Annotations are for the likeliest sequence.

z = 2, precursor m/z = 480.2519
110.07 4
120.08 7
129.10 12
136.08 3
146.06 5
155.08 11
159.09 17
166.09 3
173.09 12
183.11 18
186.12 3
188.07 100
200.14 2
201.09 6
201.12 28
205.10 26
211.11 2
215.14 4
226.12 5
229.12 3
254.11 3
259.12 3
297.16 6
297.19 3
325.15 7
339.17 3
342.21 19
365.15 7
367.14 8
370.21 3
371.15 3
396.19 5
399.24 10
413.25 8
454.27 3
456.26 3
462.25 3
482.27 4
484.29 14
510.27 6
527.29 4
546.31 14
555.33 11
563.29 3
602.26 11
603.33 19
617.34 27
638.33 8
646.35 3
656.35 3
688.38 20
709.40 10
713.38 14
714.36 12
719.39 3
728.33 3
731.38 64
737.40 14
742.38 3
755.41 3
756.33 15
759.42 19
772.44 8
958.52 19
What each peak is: imm(W) (159.09) | a2 (201.12) | y1 (205.10) | b2-18 (211.11) | b2 (229.12) | b3-18 (339.17) | int KGGV (342.21) | b4-18 (396.19) | int VQGK (413.25) | y5 (546.31) | y6 (603.33) | b7-18 (638.33) | b7 (656.35) | y7-17 (714.36) | y7 (731.38) | b8-18 (737.40) | b8 (755.41)
ID: EVQGKGGVW (high)
Mods: none
Calculated monoisotopic mass: 958.4872 Da
Backbone bonds with an ion: 5 of 8
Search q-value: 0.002
Protein match: Paraneoplastic antigen Ma2 (PNMA2, Q9UL42)
Location: 81-89
Residues the ladder does not order: E1-V2, K5-G7

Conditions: Source organism: Homo sapiens. Experimental condition: material: primary tumor tissue (large intestine); clinical group: colorectal adenocarcinoma; extract: HLA class I peptides (W6/32 immunoprecipitation). Prep note: protease digestion skipped. Data were collected on Orbitrap Ascend.